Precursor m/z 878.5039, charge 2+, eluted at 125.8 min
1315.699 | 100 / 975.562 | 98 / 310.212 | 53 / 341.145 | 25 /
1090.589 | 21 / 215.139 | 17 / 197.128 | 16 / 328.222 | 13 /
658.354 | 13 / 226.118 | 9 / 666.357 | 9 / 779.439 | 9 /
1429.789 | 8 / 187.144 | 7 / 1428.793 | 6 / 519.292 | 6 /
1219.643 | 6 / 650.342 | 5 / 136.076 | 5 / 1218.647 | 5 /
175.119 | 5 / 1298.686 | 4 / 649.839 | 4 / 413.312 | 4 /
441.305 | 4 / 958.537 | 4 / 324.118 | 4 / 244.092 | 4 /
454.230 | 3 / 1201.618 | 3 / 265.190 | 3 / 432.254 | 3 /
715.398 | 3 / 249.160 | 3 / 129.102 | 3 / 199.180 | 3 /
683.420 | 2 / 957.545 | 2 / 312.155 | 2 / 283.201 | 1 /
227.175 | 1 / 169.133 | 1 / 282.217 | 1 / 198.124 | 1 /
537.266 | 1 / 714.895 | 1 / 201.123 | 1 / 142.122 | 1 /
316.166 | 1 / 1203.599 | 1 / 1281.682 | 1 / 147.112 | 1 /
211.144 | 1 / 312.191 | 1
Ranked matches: {"LTILPQDPVLFSGSLR": 0.80, "ITIIPQDPVLFSGSLR": 0.15}
The I/L forms fit the peaks equally well.
Observed mass: 1754.993 Da
What each peak is, taking the likeliest candidate: 175.119 -> y1, 432.254 -> y4, 519.292 -> y5, 666.357 -> y6, 779.439 -> y7, 975.562 -> y9, 1090.589 -> y10, 1218.647 -> y11, 1315.699 -> y12, 658.354 -> y12^2, 1428.793 -> y13, 714.895 -> y13^2, 215.139 -> b2, 328.222 -> b3, 441.305 -> b4, 957.545 -> y9-H2O, 958.537 -> y9-NH3, 1201.618 -> y11-NH3, 649.839 -> y12-NH3^2, 197.128 -> b2-H2O, 310.212 -> b3-H2O, 187.144 -> a2, 413.312 -> a4, 198.124 -> int. PQ-CO, 199.180 -> int. IL-CO, 201.123 -> int. SL, 211.144 -> int. LP, 226.118 -> int. PQ, 227.175 -> int. IL, 244.092 -> int. QD, 312.155 -> int. DPV, 341.145 -> int. PQD, 454.230 -> int. LPQD, 537.266 -> int. PQDPV, 650.342 -> y12-NH3^2 M+1, 1219.643 -> y11 M+1, 1429.789 -> y13 M+1

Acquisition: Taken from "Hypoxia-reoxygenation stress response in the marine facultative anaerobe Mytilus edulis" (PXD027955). Taxon: Mytilus edulis. Recorded for this sample: material: digestive gland mitochondria; extract: phosphoprotein enrichment; treatment: hypoxia-reoxygenation (10 min anoxia, 15 min reoxygenation). The protease here was trypsin. The instrument in this experiment was Q Exactive.